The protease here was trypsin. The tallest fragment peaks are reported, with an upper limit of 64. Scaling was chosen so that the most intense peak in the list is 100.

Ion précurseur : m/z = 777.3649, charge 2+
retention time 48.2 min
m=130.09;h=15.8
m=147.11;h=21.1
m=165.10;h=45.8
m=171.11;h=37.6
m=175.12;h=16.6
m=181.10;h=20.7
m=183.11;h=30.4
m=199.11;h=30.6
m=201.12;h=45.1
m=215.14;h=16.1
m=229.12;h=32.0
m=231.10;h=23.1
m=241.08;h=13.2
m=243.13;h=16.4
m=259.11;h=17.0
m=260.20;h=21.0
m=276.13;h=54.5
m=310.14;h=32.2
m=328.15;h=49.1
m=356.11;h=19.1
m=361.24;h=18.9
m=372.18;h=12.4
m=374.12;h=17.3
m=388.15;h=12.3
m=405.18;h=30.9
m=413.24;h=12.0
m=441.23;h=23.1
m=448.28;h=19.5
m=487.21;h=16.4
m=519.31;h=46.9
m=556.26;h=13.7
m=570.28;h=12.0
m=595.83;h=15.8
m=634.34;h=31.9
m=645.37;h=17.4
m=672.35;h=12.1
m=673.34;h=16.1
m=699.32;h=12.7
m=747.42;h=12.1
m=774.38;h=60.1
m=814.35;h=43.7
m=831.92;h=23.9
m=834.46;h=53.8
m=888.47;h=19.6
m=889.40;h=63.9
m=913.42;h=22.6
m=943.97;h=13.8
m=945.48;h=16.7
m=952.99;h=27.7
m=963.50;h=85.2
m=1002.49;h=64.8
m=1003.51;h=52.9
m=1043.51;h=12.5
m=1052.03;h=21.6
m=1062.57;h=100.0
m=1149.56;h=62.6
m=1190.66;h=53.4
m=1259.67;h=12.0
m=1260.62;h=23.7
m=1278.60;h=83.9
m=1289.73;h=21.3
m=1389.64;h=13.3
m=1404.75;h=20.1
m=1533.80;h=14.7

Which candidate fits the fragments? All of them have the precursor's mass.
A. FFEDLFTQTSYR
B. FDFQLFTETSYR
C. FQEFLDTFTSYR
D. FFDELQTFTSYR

Candidate C.

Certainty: near certain, 99%
Peak labels: y1 (175.12) | b2-NH3 (259.11) | b2 (276.13) | b3-NH3 (388.15) | b3 (405.18) | y5 (673.34) | y6 (774.38) | y7 (889.40) | y8 (1002.49) | y9 (1149.56) | y10 (1278.60) | y11-NH3 (1389.64)
Likely also present: LDPTEIEEDVKVESLDASTLK [z=3] - y1 (147.11) | b2 (229.12) | y2 (260.20) | y3 (361.24) | y4 (448.28) | y5 (519.31) | b5 (556.26) | y6 (634.34) | y7 (747.42) | y8 (834.46) | y9 (963.50) | y10 (1062.57) | y11 (1190.66) | y12 (1289.73) | y13 (1404.75) | y14 (1533.80)